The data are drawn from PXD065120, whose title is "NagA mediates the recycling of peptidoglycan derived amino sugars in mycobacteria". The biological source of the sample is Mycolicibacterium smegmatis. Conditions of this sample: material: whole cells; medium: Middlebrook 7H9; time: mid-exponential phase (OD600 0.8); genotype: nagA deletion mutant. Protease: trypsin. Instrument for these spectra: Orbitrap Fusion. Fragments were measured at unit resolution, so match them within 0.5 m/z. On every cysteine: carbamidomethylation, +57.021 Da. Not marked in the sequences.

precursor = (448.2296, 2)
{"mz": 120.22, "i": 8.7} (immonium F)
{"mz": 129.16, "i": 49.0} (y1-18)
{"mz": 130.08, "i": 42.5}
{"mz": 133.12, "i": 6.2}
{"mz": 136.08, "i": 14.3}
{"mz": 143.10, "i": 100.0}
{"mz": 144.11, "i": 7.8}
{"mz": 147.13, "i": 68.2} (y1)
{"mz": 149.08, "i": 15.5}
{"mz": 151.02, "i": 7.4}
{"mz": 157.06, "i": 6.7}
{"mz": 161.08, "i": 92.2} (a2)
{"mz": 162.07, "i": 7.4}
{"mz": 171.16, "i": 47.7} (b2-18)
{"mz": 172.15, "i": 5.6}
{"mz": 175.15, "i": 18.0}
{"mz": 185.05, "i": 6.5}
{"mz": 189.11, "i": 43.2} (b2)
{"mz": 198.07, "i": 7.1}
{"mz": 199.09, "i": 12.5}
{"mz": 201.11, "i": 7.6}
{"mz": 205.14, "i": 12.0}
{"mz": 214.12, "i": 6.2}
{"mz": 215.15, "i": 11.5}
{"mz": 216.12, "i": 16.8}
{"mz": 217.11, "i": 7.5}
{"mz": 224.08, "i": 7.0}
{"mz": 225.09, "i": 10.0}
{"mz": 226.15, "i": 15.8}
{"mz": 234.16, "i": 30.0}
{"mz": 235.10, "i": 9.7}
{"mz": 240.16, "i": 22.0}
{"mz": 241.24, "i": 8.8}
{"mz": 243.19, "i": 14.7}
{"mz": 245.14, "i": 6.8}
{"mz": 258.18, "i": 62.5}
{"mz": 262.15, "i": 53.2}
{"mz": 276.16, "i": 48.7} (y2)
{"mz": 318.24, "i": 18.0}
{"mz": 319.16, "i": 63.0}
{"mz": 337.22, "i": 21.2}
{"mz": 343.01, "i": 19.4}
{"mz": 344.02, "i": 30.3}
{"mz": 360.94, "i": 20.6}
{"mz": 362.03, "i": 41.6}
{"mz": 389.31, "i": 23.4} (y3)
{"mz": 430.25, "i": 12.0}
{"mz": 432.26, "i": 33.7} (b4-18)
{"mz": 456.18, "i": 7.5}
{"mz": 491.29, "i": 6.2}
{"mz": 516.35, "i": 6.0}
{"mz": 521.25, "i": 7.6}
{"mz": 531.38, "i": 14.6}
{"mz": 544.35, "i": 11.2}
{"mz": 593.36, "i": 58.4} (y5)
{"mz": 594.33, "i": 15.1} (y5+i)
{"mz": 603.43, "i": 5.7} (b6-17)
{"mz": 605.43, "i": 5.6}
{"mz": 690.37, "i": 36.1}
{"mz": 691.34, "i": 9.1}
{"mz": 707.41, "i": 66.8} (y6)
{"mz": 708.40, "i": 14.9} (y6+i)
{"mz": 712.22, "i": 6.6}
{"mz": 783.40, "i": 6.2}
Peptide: STNFGLEK - 99%
Modifications: none
Mass error: -0.1 ppm
Matched intensity: 39%
Bond coverage: 5 of 7
Taxon: Mycolicibacterium smegmatis
Precursor neutral mass: 894.445 Da